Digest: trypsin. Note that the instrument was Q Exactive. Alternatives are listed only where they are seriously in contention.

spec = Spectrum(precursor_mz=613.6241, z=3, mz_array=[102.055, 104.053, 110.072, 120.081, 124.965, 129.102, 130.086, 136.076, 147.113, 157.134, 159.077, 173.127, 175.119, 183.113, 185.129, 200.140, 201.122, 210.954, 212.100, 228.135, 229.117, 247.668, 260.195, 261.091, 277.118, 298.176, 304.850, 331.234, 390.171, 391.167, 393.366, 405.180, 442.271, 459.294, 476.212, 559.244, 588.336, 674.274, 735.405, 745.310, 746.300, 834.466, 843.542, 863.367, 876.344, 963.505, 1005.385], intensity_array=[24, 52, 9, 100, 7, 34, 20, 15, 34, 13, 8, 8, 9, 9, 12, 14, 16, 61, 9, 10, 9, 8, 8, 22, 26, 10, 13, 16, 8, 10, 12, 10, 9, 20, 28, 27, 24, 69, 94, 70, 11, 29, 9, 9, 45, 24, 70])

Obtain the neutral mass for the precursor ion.
The m/z less the proton mass (1.00728), all multiplied by 3, is 1837.850 Da.

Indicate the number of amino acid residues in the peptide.
It contains 16 residues.

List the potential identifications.
ERTGN[Deamidated]DAMEVFEQALK
Probability: 95%
Could also be: none

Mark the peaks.
102.06: a1, 104.05: immonium M, 120.08: immonium F, 129.10: y1-H2O, 130.09: y1-NH3, 147.11: y1, 157.13: internal AL-CO, 159.08: internal TG, 185.13: internal AL, 201.12: internal EV-CO, 229.12: internal EV, 260.20: y2, 261.09: internal ME, 277.12: internal FE, 331.23: y3, 442.27: y4-NH3, 459.29: y4, 476.21: internal FEQA, 559.24: b5, 588.34: y5, 674.27: b6, 735.41: y6, 745.31: b7, 746.30: b13-NH3^2+, 834.47: y7, 876.34: b8, 963.51: y8, 1005.39: b9

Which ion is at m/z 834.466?
At m/z 834.466 the ion is y7, which denotes the last 7 residues (VFEQALK), charge 1+.

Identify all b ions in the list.
b5, b6, b7, b8 and b9.

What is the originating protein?
Small ribosomal subunit protein uS7 (rpsG, P21469), residues 52 to 67.

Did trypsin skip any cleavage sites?
Missed cleavages: 1; C-terminal to R2.